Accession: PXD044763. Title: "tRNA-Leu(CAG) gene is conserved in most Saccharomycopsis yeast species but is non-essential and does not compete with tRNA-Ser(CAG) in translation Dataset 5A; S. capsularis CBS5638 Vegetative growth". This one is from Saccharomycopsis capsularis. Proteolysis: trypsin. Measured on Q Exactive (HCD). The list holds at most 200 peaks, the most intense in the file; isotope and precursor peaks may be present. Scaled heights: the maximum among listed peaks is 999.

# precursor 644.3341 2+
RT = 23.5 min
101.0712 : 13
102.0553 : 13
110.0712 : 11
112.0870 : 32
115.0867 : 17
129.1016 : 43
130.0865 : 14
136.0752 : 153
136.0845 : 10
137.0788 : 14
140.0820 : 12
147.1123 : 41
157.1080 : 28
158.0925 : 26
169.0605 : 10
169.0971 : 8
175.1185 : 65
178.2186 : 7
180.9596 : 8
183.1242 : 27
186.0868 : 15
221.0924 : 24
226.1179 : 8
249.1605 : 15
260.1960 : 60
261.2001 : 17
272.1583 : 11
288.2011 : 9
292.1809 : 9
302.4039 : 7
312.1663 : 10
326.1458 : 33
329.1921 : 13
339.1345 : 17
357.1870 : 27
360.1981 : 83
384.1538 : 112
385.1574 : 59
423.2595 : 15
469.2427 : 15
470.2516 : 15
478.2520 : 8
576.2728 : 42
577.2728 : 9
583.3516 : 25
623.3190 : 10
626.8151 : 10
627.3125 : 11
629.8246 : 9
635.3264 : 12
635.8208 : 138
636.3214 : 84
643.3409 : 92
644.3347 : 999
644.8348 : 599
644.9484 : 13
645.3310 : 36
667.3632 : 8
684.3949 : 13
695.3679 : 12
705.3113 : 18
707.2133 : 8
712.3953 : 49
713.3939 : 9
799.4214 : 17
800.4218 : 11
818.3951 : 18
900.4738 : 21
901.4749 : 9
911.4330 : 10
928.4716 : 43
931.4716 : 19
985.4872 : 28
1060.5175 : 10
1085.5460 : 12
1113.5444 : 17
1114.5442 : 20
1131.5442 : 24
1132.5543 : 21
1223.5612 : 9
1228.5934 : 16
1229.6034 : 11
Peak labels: 101.0712 is immonium Q | 102.0553 is immonium E | 112.0870 is immonium R-NH3 | 157.1080 is y1-H2O | 158.0925 is y1-NH3 | 175.1185 is y1 | 186.0868 is int GQ | 292.1809 is b5^2 | 329.1921 is a3 | 357.1870 is b3 | 360.1981 is y3 | 576.2728 is y5 | 577.2728 is y5 isotope | 583.3516 is b5 | 635.3264 is parent-H2O^2 | 635.8208 is parent-NH3^2 | 636.3214 is parent-NH3^2 isotope | 644.3347 is parent^2 | 644.8348 is parent^2 isotope | 645.3310 is parent^2 2nd isotope | 684.3949 is a6 | 695.3679 is b6-NH3 | 705.3113 is y6 | 712.3953 is b6 | 713.3939 is b6 isotope | 799.4214 is b7 | 800.4218 is b7 isotope | 818.3951 is y7 | 900.4738 is a8 | 901.4749 is a8 isotope | 911.4330 is b8-NH3 | 928.4716 is b8 | 931.4716 is y8 | 985.4872 is b9 | 1060.5175 is y9 | 1085.5460 is a10 | 1113.5444 is b10 | 1114.5442 is y10-NH3 | 1131.5442 is y10 | 1132.5543 is y10 isotope
Call: RAEILESEGQR [almost certain, 99%]
Modified residues: none | Monoisotopic mass: 1286.6579 Da | Matched intensity: 72% | Backbone bonds with an ion: 10 of 10 | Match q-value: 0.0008 | From protein: Band 7 domain-containing protein (DASC09_049140, A0AAV5QSW7) | Neutral mass: 1286.654 Da